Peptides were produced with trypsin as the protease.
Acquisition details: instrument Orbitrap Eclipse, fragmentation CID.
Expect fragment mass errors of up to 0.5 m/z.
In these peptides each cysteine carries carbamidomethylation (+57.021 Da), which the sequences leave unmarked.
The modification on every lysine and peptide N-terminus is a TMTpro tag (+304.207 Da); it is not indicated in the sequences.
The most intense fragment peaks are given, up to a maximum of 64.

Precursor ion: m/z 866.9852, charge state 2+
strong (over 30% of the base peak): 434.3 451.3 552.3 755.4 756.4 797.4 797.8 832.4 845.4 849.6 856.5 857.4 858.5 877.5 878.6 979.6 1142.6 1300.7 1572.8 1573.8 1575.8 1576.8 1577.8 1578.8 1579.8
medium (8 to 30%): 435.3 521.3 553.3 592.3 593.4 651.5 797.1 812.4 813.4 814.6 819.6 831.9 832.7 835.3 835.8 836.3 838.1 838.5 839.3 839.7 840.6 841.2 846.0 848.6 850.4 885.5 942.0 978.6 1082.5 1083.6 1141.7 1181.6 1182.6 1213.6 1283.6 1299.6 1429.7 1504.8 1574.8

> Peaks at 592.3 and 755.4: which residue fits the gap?
The gap is 163.1, which matches tyrosine (Y), residue mass 163.1.

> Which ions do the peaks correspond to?
y(1)	451.3
y(2)	552.3
y(3)	651.5
y(5)	877.5
y(6)	978.6
y(7)	1141.7
y(9)	1299.6
b(1)	434.3
b(2)	521.3
b(3)	592.3
b(4)	755.4
b(5)	856.5
b(7)	1082.5
b(8)	1181.6
b(5)-H2O	838.5
b(1) iso1	435.3
y(2) iso1	553.3
b(3) iso1	593.4

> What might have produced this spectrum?
1) ESAYTPEVTK | near certain, 99%

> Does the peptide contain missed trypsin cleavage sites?
Zero missed sites.

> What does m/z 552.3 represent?
m/z 552.3 = y(2); the last 2 residues (TK), charge 1+.

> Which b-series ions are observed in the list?
b1, b2, b3, b4, b5, b7 and b8.